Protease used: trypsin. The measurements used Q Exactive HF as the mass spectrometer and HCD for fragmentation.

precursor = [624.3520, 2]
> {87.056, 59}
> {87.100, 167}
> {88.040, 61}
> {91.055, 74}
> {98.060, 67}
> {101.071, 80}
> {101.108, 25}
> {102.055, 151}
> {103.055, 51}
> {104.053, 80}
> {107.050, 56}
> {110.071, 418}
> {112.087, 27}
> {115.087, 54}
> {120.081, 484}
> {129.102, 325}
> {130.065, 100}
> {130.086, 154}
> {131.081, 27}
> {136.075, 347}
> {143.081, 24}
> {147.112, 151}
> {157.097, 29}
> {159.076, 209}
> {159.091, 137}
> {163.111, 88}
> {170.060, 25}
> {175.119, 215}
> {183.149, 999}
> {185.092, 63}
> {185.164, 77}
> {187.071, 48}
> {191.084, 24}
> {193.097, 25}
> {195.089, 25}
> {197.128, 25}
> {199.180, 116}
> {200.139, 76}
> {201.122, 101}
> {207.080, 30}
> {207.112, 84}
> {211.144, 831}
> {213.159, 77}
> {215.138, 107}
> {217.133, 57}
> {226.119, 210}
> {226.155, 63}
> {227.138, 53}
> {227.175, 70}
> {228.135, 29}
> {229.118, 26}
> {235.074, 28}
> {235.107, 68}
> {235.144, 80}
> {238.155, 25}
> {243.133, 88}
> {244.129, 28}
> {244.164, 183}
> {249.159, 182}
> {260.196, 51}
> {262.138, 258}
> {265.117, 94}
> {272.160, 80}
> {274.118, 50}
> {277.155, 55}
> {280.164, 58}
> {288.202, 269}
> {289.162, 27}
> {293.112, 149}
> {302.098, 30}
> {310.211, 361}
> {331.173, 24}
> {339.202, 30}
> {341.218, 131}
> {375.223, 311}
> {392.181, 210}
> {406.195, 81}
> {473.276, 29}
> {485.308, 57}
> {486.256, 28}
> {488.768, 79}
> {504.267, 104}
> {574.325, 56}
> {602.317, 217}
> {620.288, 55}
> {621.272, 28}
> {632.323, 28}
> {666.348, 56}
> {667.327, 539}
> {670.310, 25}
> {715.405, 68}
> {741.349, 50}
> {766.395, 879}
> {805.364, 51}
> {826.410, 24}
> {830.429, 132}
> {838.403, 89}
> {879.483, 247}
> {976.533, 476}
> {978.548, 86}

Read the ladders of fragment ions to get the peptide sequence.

The precursor appears at m/z 624.3520 with charge 2+; its neutral mass is 1246.689 Da.

From the C-terminus, the y series, with water plus one proton (19.018) as its origin:
y1 147.112: +128.094 = K
y2 262.138: +115.026 = D
y3 375.223: +113.085 = L/I
y4 504.267: +129.044 = E
y5 667.327: +163.060 = Y
y6 766.395: +99.068 = V
y7 879.483: +113.088 = L/I
y8 976.533: +97.050 = P
Remaining mass between the last y ion and MH+: 271.16 = a gap, not read here

Start at 1.007 (a proton) and follow the b series from the N-terminus:
b2 159.076: +158.069 = a gap that fits A + S, or G + T (order open)
b3 272.160: +113.084 = L/I

What the steps support is [158.069 Da]LPLVYELDK; they leave the rest open. Read L as L or I.

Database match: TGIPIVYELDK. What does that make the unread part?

158.069 = TG (calculated 158.069)
Whole peptide: calculated 1246.681 Da, measured 1246.689.

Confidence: 0.90
Annotation:
  147.112 y1
  262.138 y2
  375.223 y3
  504.267 y4
  667.327 y5
  766.395 y6
  879.483 y7
  976.533 y8
  488.768 y8^2+
  159.076 b2
  272.160 b3
  129.102 y1-H2O
  130.086 y1-NH3
  244.129 y2-H2O
  486.256 y4-H2O
  131.081 a2
  244.164 a3
  310.211 PIV internal
  392.181 VYE internal
  406.195 YEL internal
  473.276 PIVY internal
  602.317 PIVYE internal
  715.405 PIVYEL internal
  88.040 Imm-D
  101.108 Imm-K
  102.055 Imm-E
  136.075 Imm-Y